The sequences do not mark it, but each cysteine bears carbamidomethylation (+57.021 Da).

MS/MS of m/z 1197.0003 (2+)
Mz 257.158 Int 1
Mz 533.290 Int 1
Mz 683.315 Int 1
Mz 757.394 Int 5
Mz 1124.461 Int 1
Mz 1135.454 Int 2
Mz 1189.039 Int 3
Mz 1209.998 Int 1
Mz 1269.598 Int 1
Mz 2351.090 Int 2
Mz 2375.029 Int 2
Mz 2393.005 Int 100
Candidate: GPVYHEYCECPEDPQAWQK
Probability correct: 0.60
Ion assignments: 2393.01 = precursor, 757.39 = y6, 1135.45 = b9, 683.32 = b6, 257.16 = y2-H2O

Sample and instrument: Origin (species): Homo sapiens. The peptides come from proteins digested with trypsin. What were the spectra measured on? timsTOF Pro. The peak lists were processed by MaxQuant, which moves fragments of known charge to their 1+ m/z.